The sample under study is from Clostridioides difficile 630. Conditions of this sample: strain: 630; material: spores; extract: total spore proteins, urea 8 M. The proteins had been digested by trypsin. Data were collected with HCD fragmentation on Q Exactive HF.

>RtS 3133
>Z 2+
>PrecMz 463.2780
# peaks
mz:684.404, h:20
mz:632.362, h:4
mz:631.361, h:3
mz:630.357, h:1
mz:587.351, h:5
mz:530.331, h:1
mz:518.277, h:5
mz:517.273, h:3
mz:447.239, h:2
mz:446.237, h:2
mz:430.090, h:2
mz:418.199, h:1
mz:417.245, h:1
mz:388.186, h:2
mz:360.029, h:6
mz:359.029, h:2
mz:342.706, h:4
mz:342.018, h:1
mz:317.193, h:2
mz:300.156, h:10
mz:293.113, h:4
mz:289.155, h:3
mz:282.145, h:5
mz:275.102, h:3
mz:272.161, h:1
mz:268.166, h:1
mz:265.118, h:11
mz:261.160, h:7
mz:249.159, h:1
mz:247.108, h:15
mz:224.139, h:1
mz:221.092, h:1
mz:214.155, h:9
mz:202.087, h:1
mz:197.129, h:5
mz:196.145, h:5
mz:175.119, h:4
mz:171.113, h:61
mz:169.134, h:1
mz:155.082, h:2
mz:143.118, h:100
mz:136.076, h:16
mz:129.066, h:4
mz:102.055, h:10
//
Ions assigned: y1 (175.12), y3 (417.25), y4 (530.33), y5 (587.35), y6 (684.40), y6^2 (342.71), b2-18 (224.14), a2 (214.16), imm(E) (102.06)
Peptide: QIPGILER - high, 90%
Precursor mass error: +2.4 ppm
Intensity explained: 16%
Protein: Peptidase, M20D family (CD630_10860, Q18AU1)
Location: 265-272
Species: Clostridioides difficile
Residues whose order the peaks leave open: Q1-I2, L6-E7